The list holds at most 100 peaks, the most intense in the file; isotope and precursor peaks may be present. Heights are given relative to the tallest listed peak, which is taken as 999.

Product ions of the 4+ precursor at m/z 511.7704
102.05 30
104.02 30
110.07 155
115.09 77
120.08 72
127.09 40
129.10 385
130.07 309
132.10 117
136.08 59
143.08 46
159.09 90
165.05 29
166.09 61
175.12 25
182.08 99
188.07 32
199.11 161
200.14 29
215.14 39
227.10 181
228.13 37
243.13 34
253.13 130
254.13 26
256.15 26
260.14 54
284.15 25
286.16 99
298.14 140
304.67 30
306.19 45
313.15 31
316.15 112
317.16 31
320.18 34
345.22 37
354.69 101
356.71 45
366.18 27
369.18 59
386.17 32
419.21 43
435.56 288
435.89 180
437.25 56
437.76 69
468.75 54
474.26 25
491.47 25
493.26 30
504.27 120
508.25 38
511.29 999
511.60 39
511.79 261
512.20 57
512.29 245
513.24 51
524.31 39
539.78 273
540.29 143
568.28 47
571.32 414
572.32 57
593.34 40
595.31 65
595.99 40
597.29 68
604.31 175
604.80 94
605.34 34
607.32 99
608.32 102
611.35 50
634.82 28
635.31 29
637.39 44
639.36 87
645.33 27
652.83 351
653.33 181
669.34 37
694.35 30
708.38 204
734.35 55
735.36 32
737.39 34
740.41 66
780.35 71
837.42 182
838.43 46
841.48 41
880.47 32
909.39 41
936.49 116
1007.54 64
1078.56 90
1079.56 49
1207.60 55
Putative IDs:
1. VKAGPWTPEAAVEHPEAVR, probability 0.99
Precursor mass error: -0.6 ppm
Protein match: Betaine--homocysteine S-methyltransferase 1 (BHMT, Q93088)
Residues: 39-57
Protein's organism: Homo sapiens
Neutral mass: 2043.052 Da
Order not fixed by the main ion series: V1-W6, P15-E16, A17-V18
Annotated peaks: 175.12 -> y1; 345.22 -> y3; 571.32 -> y5; 286.16 -> y5++; 708.38 -> y6; 354.69 -> y6++; 837.42 -> y7; 419.21 -> y7++; 936.49 -> y8; 468.75 -> y8++; 504.27 -> y9++; 1078.56 -> y10; 539.78 -> y10++; 1207.60 -> y11; 604.31 -> y11++; 652.83 -> y12++; 435.56 -> y12+++; 639.36 -> b6; 320.18 -> b6++; 740.41 -> b7; 737.39 -> b14++; 694.35 -> y13-H2O++; 115.09 -> AA-CO internal; 143.08 -> AA internal; 199.11 -> TP internal; 200.14 -> KA internal; 227.10 -> PE internal; 298.14 -> PEA internal; 366.18 -> VEH internal; 597.29 -> PEAAVE internal; 102.05 -> imm E; 110.07 -> imm H; 159.09 -> imm W; 435.89 -> y12+++ isotope; 540.29 -> y10++ isotope; 572.32 -> y5 isotope; 604.80 -> y11++ isotope; 653.33 -> y12++ isotope; 838.43 -> y7 isotope; 1079.56 -> y10 isotope

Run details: The sample is from Homo sapiens. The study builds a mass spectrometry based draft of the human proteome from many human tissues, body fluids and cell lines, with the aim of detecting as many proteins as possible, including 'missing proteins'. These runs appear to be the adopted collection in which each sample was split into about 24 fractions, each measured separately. Fragmented using HCD.